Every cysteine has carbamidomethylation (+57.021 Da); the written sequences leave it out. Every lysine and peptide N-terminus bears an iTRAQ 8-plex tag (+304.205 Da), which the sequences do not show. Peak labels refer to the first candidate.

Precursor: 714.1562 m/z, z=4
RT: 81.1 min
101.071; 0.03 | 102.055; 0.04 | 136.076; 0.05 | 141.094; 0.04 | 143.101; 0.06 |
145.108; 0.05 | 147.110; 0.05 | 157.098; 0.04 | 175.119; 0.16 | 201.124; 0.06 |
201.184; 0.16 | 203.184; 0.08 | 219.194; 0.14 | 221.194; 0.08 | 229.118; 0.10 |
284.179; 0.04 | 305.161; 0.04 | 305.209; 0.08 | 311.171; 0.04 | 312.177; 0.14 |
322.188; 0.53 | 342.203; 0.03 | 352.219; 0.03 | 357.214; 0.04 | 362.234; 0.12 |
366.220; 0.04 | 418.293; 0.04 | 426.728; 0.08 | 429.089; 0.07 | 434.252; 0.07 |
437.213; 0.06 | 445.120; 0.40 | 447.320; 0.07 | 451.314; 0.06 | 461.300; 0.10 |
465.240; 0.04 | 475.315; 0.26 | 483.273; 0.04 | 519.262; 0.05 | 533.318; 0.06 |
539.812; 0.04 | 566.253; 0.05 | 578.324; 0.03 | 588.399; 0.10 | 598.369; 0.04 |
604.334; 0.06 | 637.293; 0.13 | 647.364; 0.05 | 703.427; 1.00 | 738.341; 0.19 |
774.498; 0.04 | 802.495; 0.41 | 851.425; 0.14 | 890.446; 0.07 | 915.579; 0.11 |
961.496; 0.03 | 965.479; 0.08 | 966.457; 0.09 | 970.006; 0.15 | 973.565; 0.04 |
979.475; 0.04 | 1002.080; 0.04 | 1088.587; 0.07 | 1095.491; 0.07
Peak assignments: immonium E = 102.055, y1 = 175.119, int SL = 201.124, int LD = 229.118, y2-NH3 = 305.161, cleaved tag = 305.209, y2 = 322.188, int LLD = 342.203, b1 = 362.234, y3 = 437.213, a2 = 447.320, b2 = 475.315, y4 = 566.253, b3 = 588.399, y5 = 637.293, b4 = 703.427, y6 = 738.341, a5 = 774.498, b5 = 802.495, y7 = 851.425, b6 = 915.579, y14-NH3++ = 961.496, y8 = 966.457, y14++ = 970.006, int PKNSLE = 973.565, b13++ = 1002.080, y9 = 1095.491
Match: GLLDVLPKNSLEDLTAEDFR
Assignment confidence: very likely
Runners-up: none in contention
Mods: only the fixed ones; Molecular formula: C113[13C]14H209N31[15N]2O40; Theoretical neutral mass: 2852.5745 Da; Mass error: +7.4 ppm; Matched intensity: 61%; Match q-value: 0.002; Precursor neutral mass: 2852.596 Da; Order not fixed by the main ion series: P7-L11

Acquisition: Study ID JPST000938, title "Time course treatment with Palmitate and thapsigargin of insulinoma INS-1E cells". Species sampled: Rattus rattus. Recorded for this sample: material: INS-1E insulinoma cells; strain: INS-1E. Proteolysis was carried out with trypsin. The mass spectrometer used was LTQ Orbitrap Velos, with HCD as the fragmentation method.